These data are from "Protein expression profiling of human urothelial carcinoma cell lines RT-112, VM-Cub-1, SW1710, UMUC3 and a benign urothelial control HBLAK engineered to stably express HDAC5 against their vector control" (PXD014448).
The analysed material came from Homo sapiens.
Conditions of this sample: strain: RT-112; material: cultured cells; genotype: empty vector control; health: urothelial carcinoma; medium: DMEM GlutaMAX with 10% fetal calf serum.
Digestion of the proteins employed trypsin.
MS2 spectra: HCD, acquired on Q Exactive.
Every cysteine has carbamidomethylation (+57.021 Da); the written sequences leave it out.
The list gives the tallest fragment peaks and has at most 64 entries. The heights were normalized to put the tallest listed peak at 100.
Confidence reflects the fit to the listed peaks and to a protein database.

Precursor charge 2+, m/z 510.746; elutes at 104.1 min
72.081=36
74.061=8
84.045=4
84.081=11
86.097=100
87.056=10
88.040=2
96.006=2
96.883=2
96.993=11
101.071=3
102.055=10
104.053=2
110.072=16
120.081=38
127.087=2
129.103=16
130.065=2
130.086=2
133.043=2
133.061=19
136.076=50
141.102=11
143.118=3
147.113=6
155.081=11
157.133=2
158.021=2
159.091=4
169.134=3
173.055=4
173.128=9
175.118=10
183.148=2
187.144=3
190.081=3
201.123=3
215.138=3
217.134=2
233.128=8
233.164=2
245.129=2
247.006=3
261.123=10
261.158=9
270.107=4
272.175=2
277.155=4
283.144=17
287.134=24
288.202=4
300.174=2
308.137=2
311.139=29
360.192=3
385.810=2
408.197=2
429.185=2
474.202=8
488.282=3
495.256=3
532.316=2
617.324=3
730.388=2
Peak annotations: 133.06 = y1, 190.08 = y2, 287.13 = y3, 311.14 = b2, 474.20 = b3, 173.06 = y2-NH3, 270.11 = y3-NH3, 283.14 = a2, 127.09 = PG-CO internal, 155.08 = PG internal, 217.13 = FP-CO internal, 233.16 = LF-CO internal, 245.13 = FP internal, 261.16 = LF internal, 277.16 = YL internal, 86.10 = Imm-L/I, 87.06 = Imm-N, 120.08 = Imm-F, 136.08 = Imm-Y
Leading candidate: YFYLFPGN [fairly confident, 90%]
Elemental formula: C53H65N9O12
Monoisotopic mass: 1019.4753 Da
Share of listed intensity explained: 58%
Backbone bonds with an ion: 5 of 7
Order not shown by the fragments: Y1-F2, L4-F5